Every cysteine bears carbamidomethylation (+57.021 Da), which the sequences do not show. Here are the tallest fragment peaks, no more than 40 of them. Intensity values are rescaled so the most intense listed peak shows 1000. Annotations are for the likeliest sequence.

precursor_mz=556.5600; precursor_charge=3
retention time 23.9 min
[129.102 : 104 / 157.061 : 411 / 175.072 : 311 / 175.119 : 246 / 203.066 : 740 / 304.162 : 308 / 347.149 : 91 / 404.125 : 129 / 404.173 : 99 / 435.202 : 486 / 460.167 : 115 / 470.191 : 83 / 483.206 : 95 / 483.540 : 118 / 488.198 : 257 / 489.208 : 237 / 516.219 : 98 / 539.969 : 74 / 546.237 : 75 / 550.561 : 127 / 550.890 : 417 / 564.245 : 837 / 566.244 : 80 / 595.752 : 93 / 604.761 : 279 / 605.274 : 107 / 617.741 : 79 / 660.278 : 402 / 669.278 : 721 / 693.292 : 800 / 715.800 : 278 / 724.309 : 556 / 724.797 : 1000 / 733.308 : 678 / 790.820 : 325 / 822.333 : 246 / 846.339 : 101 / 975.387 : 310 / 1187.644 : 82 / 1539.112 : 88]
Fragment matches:
a2	175.07
y1	175.12
b2	203.07
y2	304.16
y5^2	347.15
y3	435.20
b4	460.17
b8^2	488.20
y11^3	489.21
y4-18	546.24
prec-18^3	550.56
prec-17^3	550.89
y4	564.25
y9-18^2	595.75
y9^2	604.76
y10-18^2	660.28
y10^2	669.28
y5	693.29
y11-18^2	724.31
y11-17^2	724.80
y11^2	733.31
y12^2	790.82
y6	822.33
b7	846.34
b8	975.39
Proposed peptide: SDQEKEEEEEMER
Match confidence: very strong, 99%
Mods: none; Elemental formula: C64H102N18O32S; Monoisotopic mass: 1666.6628 Da; Mass error: -2.8 ppm; Intensity explained: 84%; From protein: Calcipressin-1 (RCAN1, P53805); Residues: 218-230; Neutral mass: 1666.658 Da; Residues whose order the peaks leave open: K5-E7

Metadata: The sample originates from Homo sapiens. Dissociation method: HCD.